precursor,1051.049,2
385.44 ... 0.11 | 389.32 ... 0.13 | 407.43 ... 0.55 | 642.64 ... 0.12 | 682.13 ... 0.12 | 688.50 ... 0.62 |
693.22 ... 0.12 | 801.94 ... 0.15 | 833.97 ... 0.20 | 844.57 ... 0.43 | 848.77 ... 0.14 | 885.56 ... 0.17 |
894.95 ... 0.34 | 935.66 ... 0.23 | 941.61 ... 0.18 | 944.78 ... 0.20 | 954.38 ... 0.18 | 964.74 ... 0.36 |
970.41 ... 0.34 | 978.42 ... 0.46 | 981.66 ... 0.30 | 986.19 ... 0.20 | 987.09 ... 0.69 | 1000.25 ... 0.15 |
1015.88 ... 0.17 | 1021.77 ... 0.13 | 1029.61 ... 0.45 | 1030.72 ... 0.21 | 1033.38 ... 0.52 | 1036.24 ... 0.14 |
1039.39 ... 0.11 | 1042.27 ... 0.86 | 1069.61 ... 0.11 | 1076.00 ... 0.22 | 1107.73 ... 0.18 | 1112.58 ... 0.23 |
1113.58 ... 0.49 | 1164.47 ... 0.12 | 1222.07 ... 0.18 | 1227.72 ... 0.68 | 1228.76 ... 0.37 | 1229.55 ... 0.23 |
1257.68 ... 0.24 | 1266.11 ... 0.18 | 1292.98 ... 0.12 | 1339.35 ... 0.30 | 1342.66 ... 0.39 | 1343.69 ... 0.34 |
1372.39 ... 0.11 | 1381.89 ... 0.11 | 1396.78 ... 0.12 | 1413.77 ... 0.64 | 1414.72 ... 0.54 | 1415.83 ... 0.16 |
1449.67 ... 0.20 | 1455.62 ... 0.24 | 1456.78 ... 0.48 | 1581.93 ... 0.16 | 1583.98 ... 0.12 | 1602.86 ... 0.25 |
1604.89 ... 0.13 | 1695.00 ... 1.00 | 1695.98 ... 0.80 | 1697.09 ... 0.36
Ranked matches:
* TLVNAFLDDMHRPALPYK, secure
Chemical formula: C96H149N25O26S
Intensity explained: 49%
Measured neutral mass: 2100.083 Da
Ion assignments: 389.32 is y3-H2O | 407.43 is y3 | 688.50 is y6 | 801.94 is y13^2 | 844.57 is y7 | 885.56 is y15-H2O^2 | 894.95 is y15^2 | 981.66 is y8 | 1042.27 is precursor-H2O^2 | 1112.58 is y9 | 1227.72 is y10 | 1228.76 is y10 13C | 1257.68 is b11 | 1342.66 is y11 | 1343.69 is y11 13C | 1396.78 is b12-NH3 | 1413.77 is b12 | 1414.72 is b12 13C | 1581.93 is b14 | 1602.86 is y13 | 1695.00 is b15 | 1695.98 is b15 13C

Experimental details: Species listed for the study: Bathymodiolus thermophilus and Bathymodiolus azoricus. Sample conditions: material: gill tissue. Proteins were proteolysed with trypsin. Fragment masses are of low resolution, good to about 0.5 m/z.